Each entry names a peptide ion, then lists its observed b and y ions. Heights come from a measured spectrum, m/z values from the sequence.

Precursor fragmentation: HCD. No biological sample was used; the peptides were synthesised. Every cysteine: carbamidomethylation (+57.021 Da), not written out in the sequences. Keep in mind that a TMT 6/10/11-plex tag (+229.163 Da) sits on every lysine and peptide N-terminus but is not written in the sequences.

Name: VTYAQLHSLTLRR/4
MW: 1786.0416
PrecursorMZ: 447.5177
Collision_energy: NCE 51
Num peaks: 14
175.1190 64 y_1
273.1795 2 y_4++
294.8471 2 y_7+++
329.2386 92 b_1
329.7216 2 y_5++
373.2376 11 y_6++
430.2863 100 b_2
441.7670 4 y_7++
545.3518 3 y_4
593.3496 41 b_3
658.4359 1 y_5
664.3867 12 b_4
745.4679 5 y_6
792.4453 3 b_5

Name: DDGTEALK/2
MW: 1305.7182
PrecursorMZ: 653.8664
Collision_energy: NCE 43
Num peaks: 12
345.1971 100 b_1
376.2757 58 y_1
460.2241 32 b_2
489.3598 20 y_2
560.3969 23 y_3
618.2932 6 b_4
689.4395 7 y_4
747.3358 28 b_5
818.3729 28 b_6
847.5087 19 y_6
931.4570 9 b_7
962.5356 24 y_7

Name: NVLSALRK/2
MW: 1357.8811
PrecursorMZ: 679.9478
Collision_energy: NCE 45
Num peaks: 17
344.2131 100 b_1
358.7527 1 y_4++
376.2757 65 y_1
402.2687 1 y_5++
443.2816 63 b_2
492.3136 1 b_7++
532.3768 5 y_2
556.3656 39 b_3
643.3976 37 b_4
645.4609 4 y_3
714.4348 31 b_5
716.4980 5 y_4
803.5300 13 y_5
827.5188 19 b_6
916.6141 15 y_6
983.6199 6 b_7
1015.6826 12 y_7